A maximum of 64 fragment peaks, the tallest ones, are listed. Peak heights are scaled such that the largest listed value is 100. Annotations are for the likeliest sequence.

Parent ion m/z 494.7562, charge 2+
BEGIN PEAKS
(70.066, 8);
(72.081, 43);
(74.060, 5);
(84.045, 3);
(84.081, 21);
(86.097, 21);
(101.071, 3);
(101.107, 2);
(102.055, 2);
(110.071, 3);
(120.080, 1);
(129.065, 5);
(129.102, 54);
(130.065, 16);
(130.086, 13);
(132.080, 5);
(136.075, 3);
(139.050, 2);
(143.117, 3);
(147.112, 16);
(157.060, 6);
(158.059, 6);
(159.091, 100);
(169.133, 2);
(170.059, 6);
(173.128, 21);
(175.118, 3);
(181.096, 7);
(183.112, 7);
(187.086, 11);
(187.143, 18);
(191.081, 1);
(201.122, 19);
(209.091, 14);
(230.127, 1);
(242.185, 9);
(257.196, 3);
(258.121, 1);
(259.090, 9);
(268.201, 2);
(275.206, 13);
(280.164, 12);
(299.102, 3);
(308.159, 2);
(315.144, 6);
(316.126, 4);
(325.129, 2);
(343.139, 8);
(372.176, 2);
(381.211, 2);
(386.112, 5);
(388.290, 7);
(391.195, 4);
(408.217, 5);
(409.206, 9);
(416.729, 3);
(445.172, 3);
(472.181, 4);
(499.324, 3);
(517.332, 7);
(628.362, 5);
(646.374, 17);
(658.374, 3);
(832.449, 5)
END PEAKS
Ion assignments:
mz,ion
147.112,y1+
275.206,y2+
388.290,y3+
517.332,y4+
646.374,y5+
832.449,y6+
416.729,y6++
157.060,b2+
343.139,b3+
472.181,b4+
129.102,y1-H2O+
130.086,y1-NH3+
257.196,y2-H2O+
499.324,y4-H2O+
628.362,y5-H2O+
408.217,y6-NH3++
139.050,b2-H2O+
325.129,b3-H2O+
129.065,a2+
315.144,a3+
230.127,AW-CO internal
242.185,LK internal
258.121,AW internal
259.090,EE internal
316.126,WE internal
372.176,EEL internal
445.172,WEE internal
84.045,immonium E-H2O
84.081,immonium K-NH3
86.097,immonium L/I
101.107,immonium K
102.055,immonium E
159.091,immonium W
Sequence: (+27.99)-GAWEELKK 85%
PTMs: formylation on the N-terminus
Formula: C45H69N11O14
Calculated monoisotopic mass: 987.5025 Da
Error: -4.7 ppm
Bond coverage: 6 of 7
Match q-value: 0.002
Source protein: Uncharacterized protein (NITMOv2_4475, A0A0K2GIZ3)
Residues: 92-99
Observed mass: 987.498 Da

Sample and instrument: Organism(s): Nitrospira moscoviensis. Recorded for this sample: run type: fraction series; strain: M-1; genome: NZ_CP011801.1; material: cells; medium: NOB mineral salts medium with nitrite; setting: membrane bioreactor, steady state; extract: soluble protein fraction, high pH reversed-phase fractionated; fraction: high pH fraction 3. The peptides result from digestion with trypsin. Tandem mass spectra were obtained on Q Exactive.